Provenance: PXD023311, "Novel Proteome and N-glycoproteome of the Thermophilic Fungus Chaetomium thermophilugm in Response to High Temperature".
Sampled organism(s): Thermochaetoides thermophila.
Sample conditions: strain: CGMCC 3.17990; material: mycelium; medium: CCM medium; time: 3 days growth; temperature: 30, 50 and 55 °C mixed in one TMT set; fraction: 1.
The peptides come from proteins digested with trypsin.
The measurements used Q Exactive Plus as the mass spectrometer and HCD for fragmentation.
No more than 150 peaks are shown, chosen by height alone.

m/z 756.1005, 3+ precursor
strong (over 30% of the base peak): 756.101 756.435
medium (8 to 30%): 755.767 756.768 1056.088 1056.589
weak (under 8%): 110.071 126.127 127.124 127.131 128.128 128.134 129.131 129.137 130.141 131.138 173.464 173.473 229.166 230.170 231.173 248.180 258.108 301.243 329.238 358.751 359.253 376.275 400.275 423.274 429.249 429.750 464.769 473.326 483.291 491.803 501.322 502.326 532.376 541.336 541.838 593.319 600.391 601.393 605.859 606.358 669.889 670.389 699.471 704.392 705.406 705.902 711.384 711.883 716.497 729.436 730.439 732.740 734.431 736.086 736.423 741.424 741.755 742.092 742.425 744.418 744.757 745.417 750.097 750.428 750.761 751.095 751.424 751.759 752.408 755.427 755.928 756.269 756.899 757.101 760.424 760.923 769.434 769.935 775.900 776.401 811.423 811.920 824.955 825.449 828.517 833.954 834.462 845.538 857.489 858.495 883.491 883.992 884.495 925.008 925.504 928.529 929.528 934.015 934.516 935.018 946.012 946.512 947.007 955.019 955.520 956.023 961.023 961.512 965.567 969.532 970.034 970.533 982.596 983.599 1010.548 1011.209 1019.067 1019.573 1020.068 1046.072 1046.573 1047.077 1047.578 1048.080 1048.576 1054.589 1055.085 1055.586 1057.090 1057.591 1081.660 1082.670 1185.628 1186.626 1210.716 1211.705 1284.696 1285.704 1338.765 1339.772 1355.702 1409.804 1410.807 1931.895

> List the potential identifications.
[TMT6plex]-VATVEQAQEVHEAIRK[TMT6plex] (0.99)

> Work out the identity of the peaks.
376.275 is y1+ +K[TMT6plex]; 532.376 is y2+ +R; 716.497 is y4+ +AI; 358.751 is y4++; 845.538 is y5+ +E; 423.274 is y5++; 982.596 is y6+ +H; 491.803 is y6++; 1081.660 is y7+ +V; 541.336 is y7++; 1210.716 is y8+ +E; 605.859 is y8++; 1338.765 is y9+ +Q; 669.889 is y9++; 1409.804 is y10+ +A; 705.406 is y10++; 769.434 is y11++ +Q; 833.954 is y12++ +E; 883.491 is y13++ +V; 934.015 is y14++ +T; 969.532 is y15++ +A; 329.238 is b1+ +[TMT6plex]-V; 400.275 is b2+ +A; 501.322 is b3+ +T; 600.391 is b4+ +V; 729.436 is b5+ +E; 857.489 is b6+ +Q; 928.529 is b7+ +A; 1185.628 is b9+ +QE; 1284.696 is b10+ +V; 711.384 is b11++ +H; 775.900 is b12++ +E; 811.423 is b13++ +A; 946.012 is b15++ +IR; 699.471 is y4-NH3+; 828.517 is y5-NH3+; 965.567 is y6-NH3+; 483.291 is y6-NH3++; 760.424 is y11-H2O++; 760.923 is y11-NH3++; 824.955 is y12-H2O++; 825.449 is y12-NH3++; 925.008 is y14-H2O++; 961.023 is y15-NH3++; 301.243 is a1+; 473.326 is a3+; 750.097 is p-H2O+++; 750.428 is p-NH3+++; 756.101 is p+++; 258.108 is int EQ; 110.071 is imm H; 230.170 is cleaved tag; 126.127 is tag reporter; 127.124 is tag reporter; 127.131 is tag reporter; 128.128 is tag reporter; 128.134 is tag reporter; 129.131 is tag reporter; 129.137 is tag reporter; 130.141 is tag reporter; 131.138 is tag reporter; 231.173 is cleaved tag isotope; 359.253 is y4++ isotope; 502.326 is b3+ isotope; 541.838 is y7++ isotope; 601.393 is b4+ isotope; 606.358 is y8++ isotope; 670.389 is y9++ isotope; 705.902 is y10++ isotope; 711.883 is b11++ isotope; 730.439 is b5+ isotope; 750.761 is p-NH3+++ isotope; 751.095 is p-NH3+++ 2nd isotope; 751.424 is p-NH3+++ 3rd isotope; 756.435 is p+++ isotope; 756.768 is p+++ 2nd isotope; 757.101 is p+++ 3rd isotope; 769.935 is y11++ isotope; 776.401 is b12++ isotope; 811.920 is b13++ isotope; 834.462 is y12++ isotope; 858.495 is b6+ isotope; 883.992 is y13++ isotope; 884.495 is y13++ 2nd isotope; 925.504 is y14-H2O++ isotope; 929.528 is b7+ isotope; 934.516 is y14++ isotope; 935.018 is y14++ 2nd isotope; 946.512 is b15++ isotope; 947.007 is b15++ 2nd isotope; 970.034 is y15++ isotope; 970.533 is y15++ 2nd isotope; 983.599 is y6+ isotope; 1082.670 is y7+ isotope; 1186.626 is b9+ isotope; 1285.704 is b10+ isotope; 1339.772 is y9+ isotope; 1410.807 is y10+ isotope

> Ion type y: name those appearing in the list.
y1, y2, y4, y5, y6, y7, y8, y9, y10, y11, y12, y13, y14 and y15.

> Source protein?
Triosephosphate isomerase (CTHT_0025650, G0S613, Chaetomium thermophilum), residues 177 to 192.

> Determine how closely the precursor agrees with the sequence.
A theoretical m/z of 756.1022 puts the error at -2.2 ppm.

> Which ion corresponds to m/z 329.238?
m/z 329.238 corresponds to b1+, i.e. the first residue (V), charge 1+.